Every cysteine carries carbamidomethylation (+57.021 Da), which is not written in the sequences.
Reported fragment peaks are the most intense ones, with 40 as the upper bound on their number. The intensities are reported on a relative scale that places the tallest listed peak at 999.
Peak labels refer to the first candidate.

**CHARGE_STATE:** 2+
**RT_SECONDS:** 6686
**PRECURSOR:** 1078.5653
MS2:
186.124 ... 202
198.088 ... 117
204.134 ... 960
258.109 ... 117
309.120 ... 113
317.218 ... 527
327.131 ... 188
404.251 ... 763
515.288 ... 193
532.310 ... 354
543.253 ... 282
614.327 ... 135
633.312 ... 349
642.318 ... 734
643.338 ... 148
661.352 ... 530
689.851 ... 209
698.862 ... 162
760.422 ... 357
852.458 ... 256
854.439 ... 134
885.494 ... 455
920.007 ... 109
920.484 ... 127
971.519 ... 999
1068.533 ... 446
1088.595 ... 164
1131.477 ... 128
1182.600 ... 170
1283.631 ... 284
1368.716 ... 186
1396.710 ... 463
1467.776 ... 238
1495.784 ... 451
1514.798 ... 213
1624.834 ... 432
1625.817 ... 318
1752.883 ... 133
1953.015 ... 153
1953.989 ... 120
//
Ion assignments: 186.124 [y_2-H2O], 204.134 [y_2], 258.109 [internal EQ], 317.218 [y_3], 404.251 [y_4], 515.288 [y_5-NH3], 532.310 [y_5], 543.253 [b_5], 614.327 [a_6], 633.312 [b_12-H2O 2+], 642.318 [b_6], 643.338 [y_6-H2O], 661.352 [y_6], 689.851 [b_13-H2O 2+], 698.862 [b_13 2+], 760.422 [y_7], 852.458 [b_8], 885.494 [y_16 2+], 971.519 [y_18 2+], 1068.533 [b_10], 1088.595 [y_10], 1283.631 [b_12], 1368.716 [a_13], 1396.710 [b_13], 1467.776 [a_14], 1495.784 [b_14], 1514.798 [y_14], 1624.834 [b_15], 1752.883 [b_16], 1953.015 [b_18]
Interpretation: VDGN(deam)RVPITDNTIVEQSLGK
Chance of being right: 98%
Formula: C91H154N26O34; Theoretical neutral mass: 2155.1121 Da; Precursor mass error: +1.8 ppm; Intensity explained: 88%; Protein match: Large ribosomal subunit protein uL30 (rpl-7, O01802); Location: 158-177; Organism: Caenorhabditis elegans; Precursor neutral mass: 2155.116 Da; Order not fixed by the main ion series: V1-D2, G3-N4, P7-I8, T9-D10, N11-T12, G19-K20

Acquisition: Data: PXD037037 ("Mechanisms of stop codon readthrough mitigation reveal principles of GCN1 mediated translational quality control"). Species in the dataset: Caenorhabditis elegans and Homo sapiens. Digested with trypsin. Fragmentation was carried out by HCD, with Q Exactive HF as the instrument.